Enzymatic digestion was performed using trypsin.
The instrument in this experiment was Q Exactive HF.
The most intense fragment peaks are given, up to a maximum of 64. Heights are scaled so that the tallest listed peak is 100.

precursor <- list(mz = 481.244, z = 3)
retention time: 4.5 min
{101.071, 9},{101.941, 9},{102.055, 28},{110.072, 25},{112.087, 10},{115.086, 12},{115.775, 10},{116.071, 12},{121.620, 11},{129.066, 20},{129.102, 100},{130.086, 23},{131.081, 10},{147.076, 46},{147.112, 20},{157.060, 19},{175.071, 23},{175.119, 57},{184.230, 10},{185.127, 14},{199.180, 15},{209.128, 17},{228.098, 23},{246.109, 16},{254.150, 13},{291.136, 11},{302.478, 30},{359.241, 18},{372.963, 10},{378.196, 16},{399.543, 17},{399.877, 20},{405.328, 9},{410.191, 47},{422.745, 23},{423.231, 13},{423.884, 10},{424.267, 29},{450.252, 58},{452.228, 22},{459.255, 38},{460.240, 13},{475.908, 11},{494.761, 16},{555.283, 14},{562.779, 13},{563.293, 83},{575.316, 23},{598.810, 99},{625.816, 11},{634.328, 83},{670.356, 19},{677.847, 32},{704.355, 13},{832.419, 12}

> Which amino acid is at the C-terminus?
Arginine, written R.

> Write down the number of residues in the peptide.
It contains 13 residues.

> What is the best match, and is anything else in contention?
SSAAHRQESEALR
How sure: 0.99

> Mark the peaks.
101.071 is immonium Q | 102.055 is immonium E | 110.072 is immonium H | 112.087 is immonium R-NH3 | 147.076 is a(2) | 157.060 is b(2)-H2O | 175.071 is b(2) | 175.119 is y(1) | 185.127 is AL internal | 228.098 is b(3)-H2O | 246.109 is b(3) | 359.241 is y(3) | 399.543 is y(10)(3+) | 399.877 is y(10)(3+) isotope | 494.761 is y(8)(2+) | 563.293 is y(9)(2+) | 575.316 is y(5) | 598.810 is y(10)(2+) | 625.816 is y(11)-NH3(2+) | 634.328 is y(11)(2+) | 677.847 is y(12)(2+) | 704.355 is y(6) | 832.419 is y(7)